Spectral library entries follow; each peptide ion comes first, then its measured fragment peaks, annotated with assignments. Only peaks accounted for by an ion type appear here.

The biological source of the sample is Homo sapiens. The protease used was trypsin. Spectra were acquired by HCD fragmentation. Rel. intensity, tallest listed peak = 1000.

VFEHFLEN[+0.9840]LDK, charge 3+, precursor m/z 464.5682
  110.072 (496) (immonium H)
  120.082 (1000) (immonium F)
  129.103 (321) (y(1)-H2O+)
  130.087 (248) (y(1)-NH3+)
  147.114 (365) (y(1)+)
  201.124 (94) (int N[+0.9840]L-CO)
  219.150 (307) (a(2)+)
  229.120 (63) (int N[+0.9840]L)
  233.167 (114) (int FL-CO)
  244.131 (33) (y(2)-H2O+)
  245.114 (56) (y(2)-NH3+)
  247.145 (30) (b(2)+)
  249.099 (472) (int EH-H2O)
  249.124 (132) (int FE-CO)
  257.141 (169) (int HF-CO)
  261.160 (61) (int FL)
  262.141 (458) (y(2)+)
  267.110 (224) (int EH)
  277.120 (25) (int FE)
  285.136 (212) (int HF)
  344.147 (28) (int N[+0.9840]LD)
  357.214 (27) (y(3)-H2O+)
  375.226 (520) (y(3)+)
  396.168 (318) (int FEH-H2O)
  414.179 (400) (int FEH)
  472.242 (33) (y(4)-H2O+)
  485.255 (33) (a(4)+)
  490.252 (448) (y(4)+)
  508.759 (368) (y(8)++)
  513.244 (24) (b(4)+)
  527.261 (72) (int EHFL)
  564.274 (70) (y(9)-H2O++)
  601.282 (147) (y(5)-H2O+)
  619.299 (215) (y(5)+)
  638.296 (26) (y(10)-NH3++)
  646.813 (83) (y(10)++)
  714.369 (25) (y(6)-H2O+)
  732.381 (329) (y(6)+)
  879.450 (377) (y(7)+)
  1016.501 (83) (y(8)+)
Est. probability: 99%